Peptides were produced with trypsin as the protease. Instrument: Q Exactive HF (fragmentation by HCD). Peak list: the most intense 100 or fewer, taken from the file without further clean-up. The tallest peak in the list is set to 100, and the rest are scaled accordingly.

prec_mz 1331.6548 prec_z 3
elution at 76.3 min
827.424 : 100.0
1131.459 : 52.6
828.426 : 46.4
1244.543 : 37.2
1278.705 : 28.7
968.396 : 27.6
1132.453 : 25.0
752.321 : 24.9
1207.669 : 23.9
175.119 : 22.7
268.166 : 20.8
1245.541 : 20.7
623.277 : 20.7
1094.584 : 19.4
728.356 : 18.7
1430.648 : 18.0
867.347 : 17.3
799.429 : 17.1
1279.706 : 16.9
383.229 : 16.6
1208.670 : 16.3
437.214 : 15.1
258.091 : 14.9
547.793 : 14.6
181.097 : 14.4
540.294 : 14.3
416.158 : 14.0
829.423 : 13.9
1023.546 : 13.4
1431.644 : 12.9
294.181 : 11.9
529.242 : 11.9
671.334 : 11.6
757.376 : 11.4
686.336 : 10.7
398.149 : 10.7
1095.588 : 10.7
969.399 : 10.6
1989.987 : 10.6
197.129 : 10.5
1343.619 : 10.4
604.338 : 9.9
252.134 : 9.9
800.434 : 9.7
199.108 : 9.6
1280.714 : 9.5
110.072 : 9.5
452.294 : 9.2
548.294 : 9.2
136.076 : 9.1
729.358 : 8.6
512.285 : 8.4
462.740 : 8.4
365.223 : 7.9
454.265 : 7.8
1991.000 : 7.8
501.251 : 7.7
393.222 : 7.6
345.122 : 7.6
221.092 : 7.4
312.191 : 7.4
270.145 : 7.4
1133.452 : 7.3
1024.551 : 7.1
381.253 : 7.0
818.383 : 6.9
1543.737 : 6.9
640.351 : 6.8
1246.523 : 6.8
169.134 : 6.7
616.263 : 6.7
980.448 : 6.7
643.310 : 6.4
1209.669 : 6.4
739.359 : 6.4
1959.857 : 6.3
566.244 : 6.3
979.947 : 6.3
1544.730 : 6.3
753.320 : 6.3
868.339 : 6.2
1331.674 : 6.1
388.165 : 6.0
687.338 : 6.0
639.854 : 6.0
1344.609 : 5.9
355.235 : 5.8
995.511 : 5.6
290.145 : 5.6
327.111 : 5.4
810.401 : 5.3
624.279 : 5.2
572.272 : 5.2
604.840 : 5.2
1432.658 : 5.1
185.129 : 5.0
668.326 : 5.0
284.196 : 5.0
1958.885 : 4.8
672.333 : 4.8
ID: ALAHFMGVPVAIAPTIASTDAPC(+57.02)SALSVIYTDEGEFDR
Certainty: 0.99
Mods: carbamidomethylation on C23
Elemental formula: C177H274N44O57S2
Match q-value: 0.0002
Observed mass: 3991.943 Da
Stretches of unproven order: A1-L2, A3-H4, P14-A21, P22-A25, G34-E35
Identified fragments: 175.119 is y1; 290.145 is y2; 437.214 is y3; 623.277 is y5; 752.321 is y6; 867.347 is y7; 968.396 is y8; 1131.459 is y9; 1244.543 is y10; 1343.619 is y11; 1430.648 is y12; 1543.737 is y13; 1958.885 is y17; 979.947 is y17²⁺; 185.129 is b2; 393.222 is b4; 540.294 is b5; 671.334 is b6; 728.356 is b7; 827.424 is b8; 462.740 is b9²⁺; 1023.546 is b10; 1094.584 is b11; 547.793 is b11²⁺; 1207.669 is b12; 604.338 is b12²⁺; 1278.705 is b13; 639.854 is b13²⁺; 799.429 is a8; 169.134 is int. VP-CO; 181.097 is int. PT-H2O; 197.129 is int. VP; 199.108 is int. PT; 252.134 is int. APT-H2O; 258.091 is int. PC(+57.02); 268.166 is int. PVA; 270.145 is int. APT; 284.196 is int. VAI; 294.181 is int. PTI-H2O; 312.191 is int. PTI; 327.111 is int. PC(+57.02)S-H2O; 345.122 is int. PC(+57.02)S; 355.235 is int. VAIA; 381.253 is int. PVAI; 383.229 is int. IAPT; 416.158 is int. APC(+57.02)S; 529.242 is int. PC(+57.02)SAL; 110.072 is imm(H); 136.076 is imm(Y); 548.294 is b11²⁺ iso1; 604.840 is b12²⁺ iso1; 624.279 is y5 iso1; 640.351 is b13²⁺ iso1; 672.333 is b6 iso1; 729.358 is b7 iso1; 753.320 is y6 iso1; 800.434 is a8 iso1; 828.426 is b8 iso1; 829.423 is b8 iso2; 969.399 is y8 iso1; 980.448 is y17²⁺ iso1; 1024.551 is b10 iso1; 1095.588 is b11 iso1; 1132.453 is y9 iso1; 1133.452 is y9 iso2; 1208.670 is b12 iso1; 1209.669 is b12 iso2; 1245.541 is y10 iso1; 1279.706 is b13 iso1; 1280.714 is b13 iso2; 1431.644 is y12 iso1; 1432.658 is y12 iso2; 1544.730 is y13 iso1